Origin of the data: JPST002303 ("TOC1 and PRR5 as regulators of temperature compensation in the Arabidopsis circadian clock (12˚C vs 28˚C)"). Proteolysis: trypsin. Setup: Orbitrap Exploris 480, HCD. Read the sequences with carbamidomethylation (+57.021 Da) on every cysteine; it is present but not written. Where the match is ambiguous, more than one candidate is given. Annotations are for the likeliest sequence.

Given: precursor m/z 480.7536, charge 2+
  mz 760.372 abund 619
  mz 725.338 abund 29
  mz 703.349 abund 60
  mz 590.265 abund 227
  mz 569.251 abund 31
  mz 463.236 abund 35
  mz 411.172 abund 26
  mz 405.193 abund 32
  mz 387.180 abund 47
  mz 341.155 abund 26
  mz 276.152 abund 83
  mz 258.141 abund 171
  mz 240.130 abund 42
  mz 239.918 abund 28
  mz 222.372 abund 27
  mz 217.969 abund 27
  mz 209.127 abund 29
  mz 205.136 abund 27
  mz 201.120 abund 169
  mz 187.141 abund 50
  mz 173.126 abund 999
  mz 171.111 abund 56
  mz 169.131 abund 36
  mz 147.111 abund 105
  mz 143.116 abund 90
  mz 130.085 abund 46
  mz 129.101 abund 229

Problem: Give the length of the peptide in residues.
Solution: Length: 9 residues.

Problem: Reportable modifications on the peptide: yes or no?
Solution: None to report.

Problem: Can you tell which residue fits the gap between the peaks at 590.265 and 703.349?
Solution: Between the peaks lies a gap of 113.084, matching leucine or isoleucine (L/I), for which the residue mass is 113.084.

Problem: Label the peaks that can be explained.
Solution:
147.111,y_1
276.152,y_2
405.193,y_3
590.265,y_5
703.349,y_6
760.372,y_7
201.120,b_2
258.141,b_3
129.101,y_1-H2O
130.085,y_1-NH3
387.180,y_3-H2O
240.130,b_3-H2O
173.126,a_2
143.116,int(LG-CO)
171.111,int(LG)

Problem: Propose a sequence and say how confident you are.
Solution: SLGLGQEEK (very high, 99%)

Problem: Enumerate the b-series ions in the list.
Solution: b2 and b3.

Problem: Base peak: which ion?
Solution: Peak m/z 173.126 -> a_2: the first 2 residues (SL), charge 1+, minus CO.

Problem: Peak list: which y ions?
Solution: y1, y2, y3, y5, y6 and y7.